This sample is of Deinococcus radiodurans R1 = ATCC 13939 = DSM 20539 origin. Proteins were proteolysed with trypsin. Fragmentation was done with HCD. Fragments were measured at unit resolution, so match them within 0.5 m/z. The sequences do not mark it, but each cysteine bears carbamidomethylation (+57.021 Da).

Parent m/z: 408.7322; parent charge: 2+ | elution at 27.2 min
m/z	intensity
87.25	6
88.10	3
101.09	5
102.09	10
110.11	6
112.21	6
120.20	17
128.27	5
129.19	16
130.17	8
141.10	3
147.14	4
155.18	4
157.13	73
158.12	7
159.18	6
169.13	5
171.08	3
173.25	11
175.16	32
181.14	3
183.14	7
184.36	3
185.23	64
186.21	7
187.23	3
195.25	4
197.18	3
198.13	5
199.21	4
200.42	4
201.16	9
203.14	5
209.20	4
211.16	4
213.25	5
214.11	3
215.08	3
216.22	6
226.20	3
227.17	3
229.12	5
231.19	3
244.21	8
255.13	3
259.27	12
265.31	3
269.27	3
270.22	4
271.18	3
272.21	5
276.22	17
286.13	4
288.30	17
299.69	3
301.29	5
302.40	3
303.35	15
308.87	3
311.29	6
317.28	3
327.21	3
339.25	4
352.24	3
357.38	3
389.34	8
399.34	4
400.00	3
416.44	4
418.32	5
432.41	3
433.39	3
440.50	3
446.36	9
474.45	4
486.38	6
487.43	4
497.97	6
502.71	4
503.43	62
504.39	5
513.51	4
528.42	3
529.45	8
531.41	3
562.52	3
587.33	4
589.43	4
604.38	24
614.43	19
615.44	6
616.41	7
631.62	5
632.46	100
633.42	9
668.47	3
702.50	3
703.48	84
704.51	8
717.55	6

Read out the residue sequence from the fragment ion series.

Neutral precursor mass: 815.450 Da, from m/z 408.7322 at charge 2+.

Starting from water plus a proton (19.018), the y series reads from the C-terminus:
y1 175.16: +156.14 = R
y2 276.22: +101.06 = T
y3 389.34: +113.12 = L/I
y4 446.36: +57.02 = G
y5 503.43: +57.07 = G
y6 632.46: +129.03 = E
y7 703.48: +71.02 = A
Step from the last y ion to MH+: 112.98 = L/I

Match: LAEGGLTR, calculated mass 815.450 Da. Caveat: nothing in these steps tells L from I.

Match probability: 99%
Peaks accounted for: 157.13 is a2, 175.16 is y1, 185.23 is b2, 259.27 is y2-NH3, 276.22 is y2, 389.34 is y3, 446.36 is y4, 486.38 is y5-NH3, 503.43 is y5, 504.39 is y5 M+1, 614.43 is y6-H2O or a7, 632.46 is y6, 633.42 is y6 M+1, 703.48 is y7, 704.51 is y7 M+1